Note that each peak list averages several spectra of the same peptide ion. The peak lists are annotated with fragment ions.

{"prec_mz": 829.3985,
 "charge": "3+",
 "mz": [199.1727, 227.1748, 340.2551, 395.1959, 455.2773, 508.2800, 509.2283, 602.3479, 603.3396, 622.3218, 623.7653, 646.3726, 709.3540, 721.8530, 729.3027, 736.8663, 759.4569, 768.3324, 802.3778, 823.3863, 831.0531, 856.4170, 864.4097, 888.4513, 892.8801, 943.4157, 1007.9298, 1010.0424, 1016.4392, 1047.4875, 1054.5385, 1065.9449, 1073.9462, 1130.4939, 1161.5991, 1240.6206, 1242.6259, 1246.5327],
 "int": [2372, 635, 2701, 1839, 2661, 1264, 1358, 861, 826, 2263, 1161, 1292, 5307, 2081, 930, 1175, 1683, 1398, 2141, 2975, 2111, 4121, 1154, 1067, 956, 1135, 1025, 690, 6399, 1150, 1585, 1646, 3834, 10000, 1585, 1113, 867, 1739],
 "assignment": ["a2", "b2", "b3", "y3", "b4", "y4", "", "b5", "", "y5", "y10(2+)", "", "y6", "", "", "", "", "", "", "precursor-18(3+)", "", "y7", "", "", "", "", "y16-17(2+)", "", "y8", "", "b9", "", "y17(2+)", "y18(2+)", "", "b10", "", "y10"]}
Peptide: LILDFTDHVWTEC[+57.0215]FSNLYGR (confident)
Modified residues: carbamidomethylation on C13
Chemical formula: C114H164N28O33S
Calculated monoisotopic mass: 2485.1736 Da
Matched intensity: 68%
Backbone bonds with an ion: 12 of 19

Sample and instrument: The analysed material came from Zea mays. These are CID spectra.